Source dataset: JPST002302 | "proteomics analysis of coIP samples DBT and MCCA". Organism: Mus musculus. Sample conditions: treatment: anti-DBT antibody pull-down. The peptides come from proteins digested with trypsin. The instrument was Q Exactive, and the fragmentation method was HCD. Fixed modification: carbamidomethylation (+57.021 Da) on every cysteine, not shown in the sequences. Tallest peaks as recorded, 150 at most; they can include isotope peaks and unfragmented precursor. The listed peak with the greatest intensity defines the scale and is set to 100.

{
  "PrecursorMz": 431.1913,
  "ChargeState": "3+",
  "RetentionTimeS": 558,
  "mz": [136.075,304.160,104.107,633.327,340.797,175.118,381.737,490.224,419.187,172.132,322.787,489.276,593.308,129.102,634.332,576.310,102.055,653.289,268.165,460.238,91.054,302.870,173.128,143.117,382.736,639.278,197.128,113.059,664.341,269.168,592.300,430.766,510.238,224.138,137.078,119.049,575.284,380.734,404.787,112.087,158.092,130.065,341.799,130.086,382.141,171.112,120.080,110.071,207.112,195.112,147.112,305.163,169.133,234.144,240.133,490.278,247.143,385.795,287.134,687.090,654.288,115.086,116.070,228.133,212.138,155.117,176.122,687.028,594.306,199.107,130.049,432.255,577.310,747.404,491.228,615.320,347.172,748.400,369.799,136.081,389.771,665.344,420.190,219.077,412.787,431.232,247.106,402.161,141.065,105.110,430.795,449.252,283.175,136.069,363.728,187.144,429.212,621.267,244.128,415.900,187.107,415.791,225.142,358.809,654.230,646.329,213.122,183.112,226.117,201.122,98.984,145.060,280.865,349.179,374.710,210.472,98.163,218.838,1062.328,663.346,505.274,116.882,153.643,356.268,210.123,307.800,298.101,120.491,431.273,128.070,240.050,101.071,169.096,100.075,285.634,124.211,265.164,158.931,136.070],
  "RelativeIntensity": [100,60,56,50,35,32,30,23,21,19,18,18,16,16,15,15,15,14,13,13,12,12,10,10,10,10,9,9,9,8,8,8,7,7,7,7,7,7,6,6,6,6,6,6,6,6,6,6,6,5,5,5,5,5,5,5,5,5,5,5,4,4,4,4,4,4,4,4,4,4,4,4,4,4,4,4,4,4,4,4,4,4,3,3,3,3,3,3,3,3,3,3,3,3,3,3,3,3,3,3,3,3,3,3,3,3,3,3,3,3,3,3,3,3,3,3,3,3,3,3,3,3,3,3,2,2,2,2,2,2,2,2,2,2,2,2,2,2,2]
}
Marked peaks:
| m/z | ion |
|---|---|
| 175.12 | y1 |
| 304.16 | y2 |
| 419.19 | y3 |
| 490.22 | y4 |
| 653.29 | y5 |
| 347.17 | b3 |
| 510.24 | b4 |
| 639.28 | b5 |
| 158.09 | y1-NH3 |
| 287.13 | y2-NH3 |
| 402.16 | y3-NH3 |
| 212.14 | b2-CH4SO |
| 283.18 | b3-CH4SO |
| 247.11 | b4-NH3^2 |
| 575.28 | b5-CH4SO |
| 621.27 | b5-H2O |
| 382.14 | internal-M[+15.9949]AY |
| 102.06 | immonium E |
| 112.09 | immonium R-NH3 |
| 136.08 | immonium Y |
| 137.08 | immonium Y 13C |
| 176.12 | y1 13C |
| 305.16 | y2 13C |
| 420.19 | y3 13C |
| 491.23 | y4 13C |
| 654.29 | y5 13C |
Leading candidate: KM[+15.9949]AYEYADER
Probability: 99%
Other candidates: -
Modified residues: oxidation on M2
Elemental formula: C55H82N14O20S
Monoisotopic mass: 1290.5551 Da
Precursor error: -2.3 ppm
Matched intensity: 33%
Cleavages seen: 7 of 9
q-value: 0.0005
From protein: Small ribosomal subunit protein uS14m (Mrps14, Q9CR88)
Protein positions: 42-51
Taxon: Mus musculus
Order not shown by the fragments: K1-A3